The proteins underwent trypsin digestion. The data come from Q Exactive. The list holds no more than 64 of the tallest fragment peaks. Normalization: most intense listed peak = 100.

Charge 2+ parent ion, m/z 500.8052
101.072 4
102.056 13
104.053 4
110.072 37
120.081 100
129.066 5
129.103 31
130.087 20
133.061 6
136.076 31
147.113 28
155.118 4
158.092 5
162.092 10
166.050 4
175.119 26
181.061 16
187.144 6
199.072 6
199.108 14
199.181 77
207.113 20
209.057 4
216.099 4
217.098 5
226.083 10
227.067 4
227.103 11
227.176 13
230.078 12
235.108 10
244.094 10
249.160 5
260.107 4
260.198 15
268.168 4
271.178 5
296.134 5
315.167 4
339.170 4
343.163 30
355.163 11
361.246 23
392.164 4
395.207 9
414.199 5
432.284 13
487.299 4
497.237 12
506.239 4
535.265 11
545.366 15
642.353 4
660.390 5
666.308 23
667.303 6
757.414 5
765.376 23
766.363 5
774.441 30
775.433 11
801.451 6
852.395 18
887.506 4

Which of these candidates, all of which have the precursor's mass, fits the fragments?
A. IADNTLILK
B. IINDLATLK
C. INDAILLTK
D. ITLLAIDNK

B, sequence IINDLATLK. Matched b and y ions: 4 for A, 8 for B, 5 for C and 2 for D.

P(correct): 99%
Peak identities: y1-H2O+ = 129.103, y1-NH3+ = 130.087, y1+ = 147.113, a2+ = 199.181, b2+ = 227.176, y2+ = 260.198, int(IND) = 343.163, y3+ = 361.246, int(NDLA) = 414.199, y4+ = 432.284, y5+ = 545.366, y6+ = 660.390, y7-NH3+ = 757.414, y7+ = 774.441